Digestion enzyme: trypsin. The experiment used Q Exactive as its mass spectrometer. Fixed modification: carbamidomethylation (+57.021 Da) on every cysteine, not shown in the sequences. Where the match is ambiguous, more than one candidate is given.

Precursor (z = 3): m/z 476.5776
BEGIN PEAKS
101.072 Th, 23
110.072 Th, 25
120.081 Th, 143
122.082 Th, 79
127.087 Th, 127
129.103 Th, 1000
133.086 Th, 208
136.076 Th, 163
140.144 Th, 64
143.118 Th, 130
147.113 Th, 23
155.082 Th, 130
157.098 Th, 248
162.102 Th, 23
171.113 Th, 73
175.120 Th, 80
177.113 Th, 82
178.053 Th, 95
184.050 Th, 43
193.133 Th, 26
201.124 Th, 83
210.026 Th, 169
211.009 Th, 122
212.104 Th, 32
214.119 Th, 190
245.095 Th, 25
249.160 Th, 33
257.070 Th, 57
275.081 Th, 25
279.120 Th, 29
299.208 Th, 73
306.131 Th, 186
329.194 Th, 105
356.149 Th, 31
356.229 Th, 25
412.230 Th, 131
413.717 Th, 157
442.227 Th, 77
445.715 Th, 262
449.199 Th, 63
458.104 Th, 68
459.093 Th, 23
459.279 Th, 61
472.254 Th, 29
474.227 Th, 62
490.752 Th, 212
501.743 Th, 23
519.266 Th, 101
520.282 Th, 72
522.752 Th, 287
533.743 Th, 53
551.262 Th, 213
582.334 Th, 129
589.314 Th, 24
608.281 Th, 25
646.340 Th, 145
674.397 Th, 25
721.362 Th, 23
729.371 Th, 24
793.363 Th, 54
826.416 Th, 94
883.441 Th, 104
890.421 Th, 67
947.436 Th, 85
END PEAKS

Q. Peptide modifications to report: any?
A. Yes, modified as follows: oxidation on M9 and oxidation on M12.

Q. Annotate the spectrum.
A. 175.120 -> y1, 329.194 -> y3, 589.314 -> y5, 646.340 -> y6, 793.363 -> y7, 890.421 -> y8, 445.715 -> y8^2, 947.436 -> y9, 474.227 -> y9^2, 522.752 -> y10^2, 551.262 -> y11^2, 157.098 -> b2, 214.119 -> b3, 412.230 -> y4-CH4SO, 582.334 -> y6-CH4SO, 729.371 -> y7-CH4SO, 413.717 -> y8-CH4SO^2, 883.441 -> y9-CH4SO, 442.227 -> y9-CH4SO^2, 490.752 -> y10-CH4SO^2, 519.266 -> y11-CH4SO^2, 129.103 -> a2, 127.087 -> int. GP-CO, 143.118 -> int. GL-CO, 155.082 -> int. GP, 171.113 -> int. GL, 212.104 -> int. GPG, 245.095 -> int. PM(+15.99)

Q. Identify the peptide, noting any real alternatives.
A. GVGLGPGPM(+15.99)GLM(+15.99)GPR
Assignment confidence: 0.99